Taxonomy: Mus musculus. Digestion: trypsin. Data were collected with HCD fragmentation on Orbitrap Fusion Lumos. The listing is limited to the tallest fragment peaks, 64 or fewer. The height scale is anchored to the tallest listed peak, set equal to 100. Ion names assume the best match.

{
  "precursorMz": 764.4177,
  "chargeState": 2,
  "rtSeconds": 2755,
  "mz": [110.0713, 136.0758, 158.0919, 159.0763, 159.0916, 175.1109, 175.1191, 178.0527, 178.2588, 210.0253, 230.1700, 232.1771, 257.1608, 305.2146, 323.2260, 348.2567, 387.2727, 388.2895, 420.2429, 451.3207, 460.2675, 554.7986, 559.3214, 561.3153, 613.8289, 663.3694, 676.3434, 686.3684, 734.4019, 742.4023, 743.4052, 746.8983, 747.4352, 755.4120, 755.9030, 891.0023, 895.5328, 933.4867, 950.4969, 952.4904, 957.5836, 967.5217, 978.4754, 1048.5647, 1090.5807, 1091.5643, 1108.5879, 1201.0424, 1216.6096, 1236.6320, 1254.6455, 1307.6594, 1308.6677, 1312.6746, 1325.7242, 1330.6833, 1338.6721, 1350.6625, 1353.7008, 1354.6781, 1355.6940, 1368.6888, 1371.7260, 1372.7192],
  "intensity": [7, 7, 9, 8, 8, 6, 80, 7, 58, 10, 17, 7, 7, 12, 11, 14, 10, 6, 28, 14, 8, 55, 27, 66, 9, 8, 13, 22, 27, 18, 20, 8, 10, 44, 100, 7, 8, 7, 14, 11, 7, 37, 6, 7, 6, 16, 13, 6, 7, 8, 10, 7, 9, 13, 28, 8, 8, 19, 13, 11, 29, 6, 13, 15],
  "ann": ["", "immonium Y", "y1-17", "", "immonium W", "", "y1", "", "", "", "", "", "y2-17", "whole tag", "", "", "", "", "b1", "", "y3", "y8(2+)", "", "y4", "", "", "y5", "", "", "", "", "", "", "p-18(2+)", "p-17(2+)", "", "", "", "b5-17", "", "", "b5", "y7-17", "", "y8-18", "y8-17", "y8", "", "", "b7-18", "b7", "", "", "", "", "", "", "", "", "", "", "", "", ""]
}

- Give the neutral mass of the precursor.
  1526.821 Da; that is (m/z − 1.00728) times 2.

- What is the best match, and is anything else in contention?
  [TMTpro]-DLYRDTWVR - 0.99

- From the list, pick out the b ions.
  b1, b5 and b7.

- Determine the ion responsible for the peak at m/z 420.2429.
  That's b1 at m/z 420.2429, in other words the first residue (D), charge 1+.

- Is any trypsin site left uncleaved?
  The count is 1, after R4.